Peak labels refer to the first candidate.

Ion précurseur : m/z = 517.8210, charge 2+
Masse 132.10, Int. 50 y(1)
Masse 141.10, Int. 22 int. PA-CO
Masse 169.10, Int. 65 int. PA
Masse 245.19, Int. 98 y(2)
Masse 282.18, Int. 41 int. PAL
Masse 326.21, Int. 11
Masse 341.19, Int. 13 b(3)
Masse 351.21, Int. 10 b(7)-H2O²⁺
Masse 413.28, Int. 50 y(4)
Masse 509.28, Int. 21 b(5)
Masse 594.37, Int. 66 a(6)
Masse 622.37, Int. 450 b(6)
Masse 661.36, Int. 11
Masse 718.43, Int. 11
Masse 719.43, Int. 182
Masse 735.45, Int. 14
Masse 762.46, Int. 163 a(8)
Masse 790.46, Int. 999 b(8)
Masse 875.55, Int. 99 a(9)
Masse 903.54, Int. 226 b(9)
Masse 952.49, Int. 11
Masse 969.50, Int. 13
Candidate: SPRPALPALL
P(correct): 99%
Mods: none
Calculated mass: 1033.6284 Da
Bonds covered: 5 of 9
Protein's organism: Homo sapiens
Order taken from the database: S1-R3, P4-A5, P7-A8

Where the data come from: The sample analysed here came from Homo sapiens. The study identifies influenza B virus peptides presented by HLA-B*07:02, -B*08:01 and -B*35:01, using C1R B-lymphoblastoid cells transfected with each allele, infected with influenza B or left uninfected, and profiling HLA class I immunopeptidomes. This deposit holds the uninfected C1R.B*07:02 and C1R.B*35:01 samples, each split into 9 peptide fraction pools. Experimental condition: strain: C1R.B*07:02; material: B-lymphoblastoid cells; genotype: transfected with HLA-B*07:02; treatment: uninfected; extract: HLA class I peptides immunopurified with W6/32 antibody; fraction: pool 6. Data were acquired on peptides that had not been treated with a protease. Spectrometer: Q Exactive.